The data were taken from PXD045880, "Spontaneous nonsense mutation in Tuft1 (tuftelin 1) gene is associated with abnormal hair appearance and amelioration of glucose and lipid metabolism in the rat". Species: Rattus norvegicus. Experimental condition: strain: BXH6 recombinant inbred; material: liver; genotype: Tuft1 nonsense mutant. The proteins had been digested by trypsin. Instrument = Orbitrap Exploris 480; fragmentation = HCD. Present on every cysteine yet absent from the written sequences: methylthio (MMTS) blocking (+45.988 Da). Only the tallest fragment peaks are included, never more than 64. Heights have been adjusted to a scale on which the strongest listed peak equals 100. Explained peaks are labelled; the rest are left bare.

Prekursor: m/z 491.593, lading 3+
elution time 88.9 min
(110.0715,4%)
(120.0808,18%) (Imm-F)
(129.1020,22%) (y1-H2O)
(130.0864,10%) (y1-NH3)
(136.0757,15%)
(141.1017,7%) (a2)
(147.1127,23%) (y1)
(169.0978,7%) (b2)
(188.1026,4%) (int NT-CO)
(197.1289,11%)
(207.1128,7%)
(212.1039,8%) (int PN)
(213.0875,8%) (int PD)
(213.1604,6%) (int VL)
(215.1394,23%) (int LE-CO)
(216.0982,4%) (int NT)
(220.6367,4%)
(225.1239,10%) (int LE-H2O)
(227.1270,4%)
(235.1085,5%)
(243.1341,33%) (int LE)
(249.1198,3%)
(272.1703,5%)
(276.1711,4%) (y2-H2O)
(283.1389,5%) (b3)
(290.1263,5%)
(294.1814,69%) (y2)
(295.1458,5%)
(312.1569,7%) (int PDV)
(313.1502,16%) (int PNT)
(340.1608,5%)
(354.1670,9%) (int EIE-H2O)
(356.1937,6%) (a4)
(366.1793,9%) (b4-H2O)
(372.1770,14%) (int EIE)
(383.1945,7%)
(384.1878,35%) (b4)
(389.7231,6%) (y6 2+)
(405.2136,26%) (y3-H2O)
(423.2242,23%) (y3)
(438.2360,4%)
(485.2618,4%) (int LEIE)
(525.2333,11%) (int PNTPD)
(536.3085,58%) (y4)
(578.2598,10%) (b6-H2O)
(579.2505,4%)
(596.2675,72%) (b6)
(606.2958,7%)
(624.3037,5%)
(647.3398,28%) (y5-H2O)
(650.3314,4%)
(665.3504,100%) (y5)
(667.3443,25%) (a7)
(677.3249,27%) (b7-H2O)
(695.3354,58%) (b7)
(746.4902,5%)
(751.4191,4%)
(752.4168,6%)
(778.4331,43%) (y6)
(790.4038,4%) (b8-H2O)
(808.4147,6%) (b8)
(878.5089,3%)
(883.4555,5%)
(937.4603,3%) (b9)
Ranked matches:
1. APNTPDVLEIEFK (confident, 99%)
Mods: none
Formula: C67H105N15O22
Backbone bonds with an ion: 10 of 12
Neutral mass: 1471.757 Da
Residues the ladder does not order: A1-P2, P5-D6